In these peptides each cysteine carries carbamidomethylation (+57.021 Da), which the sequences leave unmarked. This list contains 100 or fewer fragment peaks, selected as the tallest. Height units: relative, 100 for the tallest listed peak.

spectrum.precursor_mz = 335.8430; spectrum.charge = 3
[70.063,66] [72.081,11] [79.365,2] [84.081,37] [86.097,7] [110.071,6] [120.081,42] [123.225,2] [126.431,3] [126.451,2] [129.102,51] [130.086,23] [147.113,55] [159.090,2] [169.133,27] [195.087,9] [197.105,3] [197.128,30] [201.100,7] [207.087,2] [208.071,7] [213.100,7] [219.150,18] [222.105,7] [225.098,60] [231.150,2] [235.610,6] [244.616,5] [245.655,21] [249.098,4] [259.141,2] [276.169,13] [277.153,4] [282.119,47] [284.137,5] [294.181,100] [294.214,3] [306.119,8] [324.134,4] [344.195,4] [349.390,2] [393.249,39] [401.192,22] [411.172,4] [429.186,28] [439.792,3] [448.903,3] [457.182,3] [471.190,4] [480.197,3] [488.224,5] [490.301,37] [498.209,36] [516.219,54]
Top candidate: SHGFSPVFK
Probability correct: 99%
Formula: C48H68N12O12; Monoisotopic mass: 1004.5080 Da; Bonds covered: 7 of 8; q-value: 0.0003; Source protein: Ketol-acid reductoisomerase, mitochondrial (SMACR_03111, A0A8S8ZUD5); Peptide ends: one end was not made by the enzyme; Order taken from the database: S1-H2
Annotated peaks:
m/z 70.06: imm(P)
m/z 72.08: imm(V)
m/z 84.08: imm(K-NH3)
m/z 110.07: imm(H)
m/z 120.08: imm(F)
m/z 129.10: y1-H2O
m/z 130.09: y1-NH3
m/z 147.11: y1
m/z 195.09: int HG
m/z 197.11: a2
m/z 197.13: y3²⁺
m/z 207.09: b2-H2O
m/z 225.10: b2
m/z 245.66: y4²⁺
m/z 276.17: y2-H2O
m/z 277.15: y2-NH3
m/z 282.12: b3
m/z 294.18: y2
m/z 344.20: int PVF
m/z 393.25: y3
m/z 401.19: a4
m/z 429.19: b4
m/z 488.22: a5
m/z 490.30: y4
m/z 498.21: b5-H2O
m/z 516.22: b5

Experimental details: The biological material was derived from Sordaria macrospora. Digestion protease: trypsin.